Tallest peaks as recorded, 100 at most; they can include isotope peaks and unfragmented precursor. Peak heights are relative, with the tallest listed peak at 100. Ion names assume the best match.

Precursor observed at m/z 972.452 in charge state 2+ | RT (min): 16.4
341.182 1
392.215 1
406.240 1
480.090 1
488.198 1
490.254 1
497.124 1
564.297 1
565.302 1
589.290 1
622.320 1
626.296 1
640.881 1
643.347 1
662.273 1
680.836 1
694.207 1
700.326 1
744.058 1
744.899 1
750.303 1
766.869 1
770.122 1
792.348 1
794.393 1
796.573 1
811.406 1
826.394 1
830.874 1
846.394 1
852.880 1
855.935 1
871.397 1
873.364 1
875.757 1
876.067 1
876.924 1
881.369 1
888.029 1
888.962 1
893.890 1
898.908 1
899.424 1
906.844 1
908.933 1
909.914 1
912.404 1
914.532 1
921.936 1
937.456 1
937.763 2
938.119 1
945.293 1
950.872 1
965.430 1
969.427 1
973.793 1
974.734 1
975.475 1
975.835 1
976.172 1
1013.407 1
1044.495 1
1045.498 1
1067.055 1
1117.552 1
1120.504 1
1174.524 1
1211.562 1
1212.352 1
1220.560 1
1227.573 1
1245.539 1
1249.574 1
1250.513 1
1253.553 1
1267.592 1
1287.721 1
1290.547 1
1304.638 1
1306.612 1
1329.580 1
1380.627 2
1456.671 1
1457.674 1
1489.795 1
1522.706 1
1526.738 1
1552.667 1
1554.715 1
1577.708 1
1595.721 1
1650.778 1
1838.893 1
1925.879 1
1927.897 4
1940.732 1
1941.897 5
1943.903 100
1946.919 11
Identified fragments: y4 392.215, y6 564.297, y6 isotope 565.302, b5 700.326, y8 826.394, y10 1044.495, y10 isotope 1045.498, y12-17 1227.573, b11 1380.627, y14 1456.671, y14 isotope 1457.674, b13 1552.667, prec 1943.903
Candidate: [+57.0215]-HRHPDEAAFFDTASTGK - very low; alternatively HRH[+57.0215]PDEAAFFDTASTGK - very low; alternatively H[+57.0215]RHPDEAAFFDTASTGK - very low
Observed mass: 1942.889 Da

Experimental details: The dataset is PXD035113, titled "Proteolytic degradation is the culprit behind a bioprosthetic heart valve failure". Material from Homo sapiens was analysed. enzyme=trypsin. Instrument: maXis.